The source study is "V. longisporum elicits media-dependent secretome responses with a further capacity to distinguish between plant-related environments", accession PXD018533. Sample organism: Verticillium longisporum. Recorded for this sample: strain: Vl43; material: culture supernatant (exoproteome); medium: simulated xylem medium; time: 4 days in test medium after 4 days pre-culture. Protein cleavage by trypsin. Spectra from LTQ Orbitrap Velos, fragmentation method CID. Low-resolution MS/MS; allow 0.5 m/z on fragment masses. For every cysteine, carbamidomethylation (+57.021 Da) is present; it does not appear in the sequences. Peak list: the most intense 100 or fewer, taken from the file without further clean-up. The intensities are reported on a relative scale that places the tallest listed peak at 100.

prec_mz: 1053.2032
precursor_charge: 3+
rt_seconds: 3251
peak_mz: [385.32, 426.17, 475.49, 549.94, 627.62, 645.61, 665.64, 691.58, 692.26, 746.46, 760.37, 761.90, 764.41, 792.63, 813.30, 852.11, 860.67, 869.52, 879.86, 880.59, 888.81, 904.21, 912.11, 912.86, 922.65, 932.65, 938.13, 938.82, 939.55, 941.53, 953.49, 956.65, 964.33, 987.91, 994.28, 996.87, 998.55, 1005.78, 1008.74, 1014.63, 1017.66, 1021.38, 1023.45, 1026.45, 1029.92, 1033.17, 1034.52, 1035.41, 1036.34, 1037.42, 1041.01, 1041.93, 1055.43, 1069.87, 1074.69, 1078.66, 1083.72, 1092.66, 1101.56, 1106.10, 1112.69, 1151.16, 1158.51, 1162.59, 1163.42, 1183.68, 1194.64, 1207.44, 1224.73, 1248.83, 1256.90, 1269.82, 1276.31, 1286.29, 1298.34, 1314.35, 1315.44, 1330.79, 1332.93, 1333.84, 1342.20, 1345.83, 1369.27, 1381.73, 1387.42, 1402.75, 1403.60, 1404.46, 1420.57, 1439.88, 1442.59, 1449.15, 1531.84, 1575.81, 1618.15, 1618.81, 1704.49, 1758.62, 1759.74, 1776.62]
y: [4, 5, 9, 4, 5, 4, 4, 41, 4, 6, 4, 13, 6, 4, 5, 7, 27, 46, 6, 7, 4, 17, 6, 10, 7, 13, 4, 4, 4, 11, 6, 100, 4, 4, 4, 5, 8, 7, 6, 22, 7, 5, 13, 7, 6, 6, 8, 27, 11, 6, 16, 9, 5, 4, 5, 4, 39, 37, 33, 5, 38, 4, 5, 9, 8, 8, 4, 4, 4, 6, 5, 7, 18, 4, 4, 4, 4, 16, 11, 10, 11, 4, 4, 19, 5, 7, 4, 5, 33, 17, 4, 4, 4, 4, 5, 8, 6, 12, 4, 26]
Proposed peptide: N[Deamidated]GIVIEQDYENGSPTGTPTAGVPITGLTINK
Chance of being right: 95%
Other candidates: none found
Modifications: deamidation on N1
Chemical formula: C137H221N35O50
Monoisotopic mass: 3156.5827 Da
Backbone bonds with an ion: 14 of 30
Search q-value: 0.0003
Measured neutral mass: 3156.588 Da
Peak annotations: b4 = 385.32 | y4 = 475.49 | y14^2 = 691.58 | y7 = 746.46 | y16-NH3^2 or y16-H2O^2 = 761.90 | y18-H2O^2 = 860.67 | y18^2 = 869.52 | b17^2 = 888.81 | y19-H2O^2 = 904.21 | y19^2 = 912.86 | y20-H2O^2 = 932.65 | y20^2 = 941.53 | y9 = 956.65 | b19^2 = 987.91 | y21^2 = 998.55 | b20-H2O^2 = 1014.63 | b20^2 = 1023.45 | b22-H2O^2 = 1092.66 | b22^2 = 1101.56 | y11 = 1112.69 | b10 = 1162.59 | y12 = 1183.68 | b11 or b26-H2O^2 = 1276.31 | y26^2 = 1330.79 | b27^2 = 1342.20 | y14 = 1381.73 | y27^2 = 1387.42 | b13 = 1420.57 | b29^2 = 1449.15 | b15 = 1618.81 | b17-H2O = 1758.62 | b17 = 1776.62